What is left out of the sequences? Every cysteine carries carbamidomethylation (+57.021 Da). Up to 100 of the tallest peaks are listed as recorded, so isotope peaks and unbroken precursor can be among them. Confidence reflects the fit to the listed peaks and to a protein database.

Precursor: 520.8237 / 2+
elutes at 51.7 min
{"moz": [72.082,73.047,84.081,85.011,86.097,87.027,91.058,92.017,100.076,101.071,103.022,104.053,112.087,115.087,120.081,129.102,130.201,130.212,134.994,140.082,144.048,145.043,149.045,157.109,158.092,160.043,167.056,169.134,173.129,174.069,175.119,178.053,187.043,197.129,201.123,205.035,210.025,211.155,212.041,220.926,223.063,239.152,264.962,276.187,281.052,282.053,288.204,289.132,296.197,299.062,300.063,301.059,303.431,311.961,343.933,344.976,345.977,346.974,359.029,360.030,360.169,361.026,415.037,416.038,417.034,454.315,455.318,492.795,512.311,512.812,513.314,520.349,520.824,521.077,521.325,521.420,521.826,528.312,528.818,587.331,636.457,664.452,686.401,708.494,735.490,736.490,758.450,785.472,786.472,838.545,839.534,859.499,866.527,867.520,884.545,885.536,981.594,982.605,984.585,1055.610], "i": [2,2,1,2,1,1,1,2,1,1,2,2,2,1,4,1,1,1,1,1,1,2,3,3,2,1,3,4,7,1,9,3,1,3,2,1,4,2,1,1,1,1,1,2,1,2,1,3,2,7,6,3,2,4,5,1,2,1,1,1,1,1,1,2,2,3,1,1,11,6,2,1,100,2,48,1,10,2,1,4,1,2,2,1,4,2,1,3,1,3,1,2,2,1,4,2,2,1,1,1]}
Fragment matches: y(1) (175.119), y(5) (587.331), y(6) (686.401), y(7) (785.472), y(8) (884.545), b(4) (454.315), b(5)(2+) (276.187), b(6) (664.452), b(7) (735.490), b(8) (866.527), y(1)-H2O (157.109), y(1)-NH3 (158.092), y(2)-NH3 (289.132), y(3)-NH3 (360.169), b(2)-NH3 (239.152), a(6) (636.457), precursor-NH3(2+) (512.311), precursor(2+) (520.824), internal-VVP (296.197), immonium V (72.082), immonium L/I (86.097), immonium M (104.053), immonium R-NH3 (112.087), b(4) 13C (455.318), precursor-NH3(2+) 13C (512.812), precursor-NH3(2+) 13C2 (513.314), precursor(2+) 13C (521.325), precursor(2+) 13C2 (521.826), b(7) 13C (736.490), y(7) 13C (786.472)
Sequence: RVVVPIAMR (prob. 99%)
Modifications: none | Chemical formula: C46H85N15O10S | Matched intensity: 65% | Organism: Drosophila virilis | Neutral mass: 1039.633 Da

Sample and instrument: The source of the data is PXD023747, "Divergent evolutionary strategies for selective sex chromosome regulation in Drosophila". Organism: Drosophila virilis. Recorded for this sample: treatment: FLAG pull-down of MSL2vir-FLAG; extract: anti-FLAG affinity purification, on-bead tryptic digest. The proteins were cleaved with trypsin. Run on Q Exactive HF, fragmented with HCD.